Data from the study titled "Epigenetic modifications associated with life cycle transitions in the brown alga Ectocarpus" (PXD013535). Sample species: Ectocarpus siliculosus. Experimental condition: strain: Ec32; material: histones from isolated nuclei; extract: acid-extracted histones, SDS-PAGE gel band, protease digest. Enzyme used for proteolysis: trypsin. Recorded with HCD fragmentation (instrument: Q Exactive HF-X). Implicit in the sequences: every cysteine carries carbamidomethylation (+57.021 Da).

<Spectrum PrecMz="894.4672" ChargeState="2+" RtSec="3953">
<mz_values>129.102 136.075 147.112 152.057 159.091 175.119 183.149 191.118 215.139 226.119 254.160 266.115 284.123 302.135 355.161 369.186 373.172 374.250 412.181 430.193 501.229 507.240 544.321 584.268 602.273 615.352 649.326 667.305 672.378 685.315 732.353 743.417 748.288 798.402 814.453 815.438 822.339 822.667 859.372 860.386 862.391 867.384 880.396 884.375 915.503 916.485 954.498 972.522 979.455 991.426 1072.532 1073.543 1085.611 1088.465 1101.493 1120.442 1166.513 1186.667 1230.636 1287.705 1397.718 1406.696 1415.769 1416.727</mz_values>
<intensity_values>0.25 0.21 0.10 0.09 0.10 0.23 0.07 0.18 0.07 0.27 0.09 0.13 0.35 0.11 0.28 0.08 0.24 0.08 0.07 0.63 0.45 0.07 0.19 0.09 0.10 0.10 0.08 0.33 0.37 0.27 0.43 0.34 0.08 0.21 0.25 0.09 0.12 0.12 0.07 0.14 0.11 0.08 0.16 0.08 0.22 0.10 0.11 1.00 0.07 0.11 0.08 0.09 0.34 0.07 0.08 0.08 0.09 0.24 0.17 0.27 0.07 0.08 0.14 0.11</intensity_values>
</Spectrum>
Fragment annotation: y1+ at 175.12; internal TL at 215.14; b3-H2O+ at 284.12; b3+ at 302.14; b4-H2O+ at 355.16; b4+ at 373.17; b5-H2O+ at 412.18; b5+ at 430.19; b6+ at 501.23; y6+ at 544.32; b7-H2O+ at 584.27; b7+ at 602.27; y7+ at 615.35; y8+ at 672.38; b8-H2O+ at 685.32; y9+ at 743.42; b9-H2O+ at 798.40; y10+ at 814.45; y11+ at 915.50; y12+ at 972.52; y13+ at 1085.61; y14+ at 1186.67; y15+ at 1287.71; y17+ at 1415.77
Putative IDs:
- (ac)-ASTAGATTLGTAAGAGGAALR	very high
PTMs: acetylation on the N-terminus; Elemental formula: C73H126N24O28; Backbone bonds with an ion: 14 of 20; Species: Ectocarpus siliculosus; Neutral mass: 1786.920 Da